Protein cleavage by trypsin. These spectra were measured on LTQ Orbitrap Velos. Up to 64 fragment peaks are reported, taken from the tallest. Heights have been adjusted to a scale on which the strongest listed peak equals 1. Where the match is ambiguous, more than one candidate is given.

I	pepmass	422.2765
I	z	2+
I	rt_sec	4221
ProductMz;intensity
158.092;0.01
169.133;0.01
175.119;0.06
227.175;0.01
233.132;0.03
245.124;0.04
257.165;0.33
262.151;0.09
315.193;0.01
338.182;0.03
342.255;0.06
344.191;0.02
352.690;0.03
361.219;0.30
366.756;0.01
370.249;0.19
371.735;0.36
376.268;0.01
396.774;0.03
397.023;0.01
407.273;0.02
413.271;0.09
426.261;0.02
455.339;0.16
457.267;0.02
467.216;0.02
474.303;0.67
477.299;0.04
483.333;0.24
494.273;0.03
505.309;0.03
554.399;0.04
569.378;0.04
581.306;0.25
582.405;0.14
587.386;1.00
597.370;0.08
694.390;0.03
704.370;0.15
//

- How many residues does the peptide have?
  It has 7 residues.

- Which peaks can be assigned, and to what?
  175.119 -> y1, 262.151 -> y2, 361.219 -> y3, 474.303 -> y4, 587.386 -> y5, 483.333 -> b4, 158.092 -> y1-NH3, 245.124 -> y2-NH3, 344.191 -> y3-NH3, 569.378 -> y5-H2O, 413.271 -> p-H2O^2+, 227.175 -> II internal

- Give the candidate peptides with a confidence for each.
  QKIIVSR
Match probability: 0.90
Other possibilities: none in contention

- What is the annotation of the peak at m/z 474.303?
  Ion: y4. m/z: 474.303. Corresponds to the last 4 residues (IVSR), charge 1+.

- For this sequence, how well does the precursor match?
  Computed m/z 422.2742, giving +5.5 ppm error.